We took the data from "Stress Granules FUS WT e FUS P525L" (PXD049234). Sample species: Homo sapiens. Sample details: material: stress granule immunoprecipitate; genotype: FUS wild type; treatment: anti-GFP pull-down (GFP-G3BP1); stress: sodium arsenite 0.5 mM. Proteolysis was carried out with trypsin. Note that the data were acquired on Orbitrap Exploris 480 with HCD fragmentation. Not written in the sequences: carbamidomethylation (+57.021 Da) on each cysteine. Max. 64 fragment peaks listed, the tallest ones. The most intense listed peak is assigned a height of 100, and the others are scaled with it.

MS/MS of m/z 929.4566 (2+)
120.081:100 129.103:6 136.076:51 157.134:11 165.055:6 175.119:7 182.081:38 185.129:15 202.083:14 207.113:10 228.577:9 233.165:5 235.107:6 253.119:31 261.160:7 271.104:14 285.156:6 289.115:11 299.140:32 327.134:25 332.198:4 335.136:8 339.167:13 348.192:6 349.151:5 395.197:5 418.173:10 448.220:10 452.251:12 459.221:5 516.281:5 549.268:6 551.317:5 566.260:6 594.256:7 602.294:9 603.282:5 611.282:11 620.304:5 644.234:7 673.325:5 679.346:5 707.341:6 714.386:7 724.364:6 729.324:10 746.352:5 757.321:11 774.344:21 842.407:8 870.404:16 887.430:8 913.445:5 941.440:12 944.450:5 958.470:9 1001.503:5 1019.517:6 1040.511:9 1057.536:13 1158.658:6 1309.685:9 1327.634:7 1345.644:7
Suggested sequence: YYYGNLIAVSNSFLAY
Confidence in the match: 99%
Other contenders: none
Chemical formula: C90H124N18O25 | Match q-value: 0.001 | From protein: Enhancer of mRNA-decapping protein 4 (EDC4, Q6P2E9) | Protein positions: 132-147 | Protein's organism: Homo sapiens | Specificity: one end was not made by the enzyme | Order not fixed by the main ion series: Y3-L6, S10-S12, F13-L14
Matched peaks: {"120.081": "imm F", "136.076": "imm Y", "157.134": "internal IA-CO", "182.081": "y1+", "185.129": "internal IA", "202.083": "internal SN", "233.165": "internal FL-CO", "235.107": "y2-H2O+", "253.119": "y2+", "261.160": "internal FL", "271.104": "internal SNS-H2O", "285.156": "internal GNL", "289.115": "internal SNS", "299.140": "a2+", "327.134": "b2+", "332.198": "internal FLA", "335.136": "internal YGN", "348.192": "y3-H2O+", "349.151": "internal NSF", "448.220": "internal YGNL", "644.234": "b5-NH3+", "746.352": "a6+", "757.321": "b6-NH3+", "774.344": "b6+", "870.404": "b7-NH3+", "887.430": "b7+", "941.440": "b8-NH3+", "958.470": "b8+", "1040.511": "b9-NH3+", "1057.536": "b9+", "1327.634": "b12-H2O+", "1345.644": "b12+"}